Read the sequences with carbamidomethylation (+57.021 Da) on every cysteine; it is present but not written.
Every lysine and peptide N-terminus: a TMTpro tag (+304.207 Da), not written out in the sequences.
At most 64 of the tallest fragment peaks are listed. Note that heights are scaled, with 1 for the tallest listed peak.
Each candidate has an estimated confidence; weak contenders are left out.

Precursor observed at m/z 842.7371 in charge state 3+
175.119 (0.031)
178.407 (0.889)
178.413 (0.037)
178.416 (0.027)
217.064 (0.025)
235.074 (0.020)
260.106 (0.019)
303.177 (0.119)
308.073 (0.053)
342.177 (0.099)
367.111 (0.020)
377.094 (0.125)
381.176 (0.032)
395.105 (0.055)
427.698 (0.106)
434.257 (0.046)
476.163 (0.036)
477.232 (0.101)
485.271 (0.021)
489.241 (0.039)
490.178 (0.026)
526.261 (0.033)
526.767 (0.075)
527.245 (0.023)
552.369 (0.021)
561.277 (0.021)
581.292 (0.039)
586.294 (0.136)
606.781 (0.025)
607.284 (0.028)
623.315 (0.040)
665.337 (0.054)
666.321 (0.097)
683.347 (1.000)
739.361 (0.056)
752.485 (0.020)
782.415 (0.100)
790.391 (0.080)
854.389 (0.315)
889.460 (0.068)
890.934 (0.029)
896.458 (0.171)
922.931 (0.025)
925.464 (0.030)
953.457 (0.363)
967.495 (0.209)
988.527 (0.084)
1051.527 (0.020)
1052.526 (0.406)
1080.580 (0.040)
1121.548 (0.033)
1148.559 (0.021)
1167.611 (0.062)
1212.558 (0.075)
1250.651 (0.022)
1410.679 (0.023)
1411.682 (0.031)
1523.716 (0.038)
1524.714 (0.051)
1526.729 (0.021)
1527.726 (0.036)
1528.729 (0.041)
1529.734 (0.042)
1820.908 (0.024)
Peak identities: 175.119 -> y1 +R, 303.177 -> y2 +Q, 489.241 -> y4 +GE, 586.294 -> y5 +P, 683.347 -> y6 +P, 342.177 -> y6(2+), 782.415 -> y7 +V, 896.458 -> y8 +N, 967.495 -> y9 +A, 1080.580 -> y10 +L, 1167.611 -> y11 +S, 434.257 -> b1 +E, 581.292 -> b2 +M(ox), 739.361 -> b4 +SA, 854.389 -> b5 +D, 953.457 -> b6 +V, 1052.526 -> b7 +V, 1212.558 -> b8 +C, 665.337 -> y6-H2O, 666.321 -> y6-NH3, 1250.651 -> y12-CH4SO, 1410.679 -> y13-CH4SO, 790.391 -> b5-CH4SO, 889.460 -> b6-CH4SO, 988.527 -> b7-CH4SO, 1148.559 -> b8-CH4SO, 925.464 -> a6, 217.064 -> int. M(ox)S-H2O, 235.074 -> int. M(ox)S, 260.106 -> int. VC, 308.073 -> int. CM(ox), 377.094 -> int. CM(ox)S-H2O, 381.176 -> int. PPGE, 395.105 -> int. CM(ox)S, 1411.682 -> y13-CH4SO+i
Putative IDs:
- EM(ox)SADVVCM(ox)SLANVPPGEQR 99%
Molecular formula: C97[13C]7H173N27[15N]2O37S3
Precursor error: +0.4 ppm
Explained intensity: 69%
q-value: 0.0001
Organism: Homo sapiens
Precursor neutral mass: 2525.189 Da
Order not fixed by the main ion series: S3-A4, G17-E18

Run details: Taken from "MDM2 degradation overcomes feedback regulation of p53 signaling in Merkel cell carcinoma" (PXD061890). The sample under study is from Homo sapiens. Peptides were generated by digestion with trypsin. The instrument was Orbitrap Fusion Lumos, and the fragmentation method was HCD.